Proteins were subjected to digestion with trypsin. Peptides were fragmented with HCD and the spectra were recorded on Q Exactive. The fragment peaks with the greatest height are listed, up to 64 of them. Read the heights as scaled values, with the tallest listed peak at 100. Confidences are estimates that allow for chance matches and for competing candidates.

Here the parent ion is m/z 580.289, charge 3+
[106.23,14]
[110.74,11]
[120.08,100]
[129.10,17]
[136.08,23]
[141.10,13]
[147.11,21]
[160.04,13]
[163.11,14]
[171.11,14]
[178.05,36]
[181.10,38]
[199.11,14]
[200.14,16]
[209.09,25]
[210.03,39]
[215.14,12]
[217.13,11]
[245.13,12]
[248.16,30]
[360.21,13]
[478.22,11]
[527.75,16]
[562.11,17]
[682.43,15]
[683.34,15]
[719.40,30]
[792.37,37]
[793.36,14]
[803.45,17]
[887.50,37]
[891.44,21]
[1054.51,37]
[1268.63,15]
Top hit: EPFPTIYVDAKDDTK
ID confidence: firm, 99%
Alternatives: none in contention
Modified residues: none
Intensity explained: 56%
Backbone bonds with an ion: 8 of 14
Neutral mass: 1737.845 Da
Residues the ladder does not order: E1-F3, T5-I6, D9-K11
Fragment annotation: y1 at 147.11; y2 at 248.16; y4 at 478.22; y7 at 792.37; y8 at 891.44; y9 at 1054.51; y9^2 at 527.75; y11 at 1268.63; y12^2 at 683.34; y1-18 at 129.10; b2-18 at 209.09; a2 at 199.11; internal AK at 200.14; internal TI at 215.14; internal PF-28 at 217.13; internal PF at 245.13; Imm-F at 120.08; Imm-Y at 136.08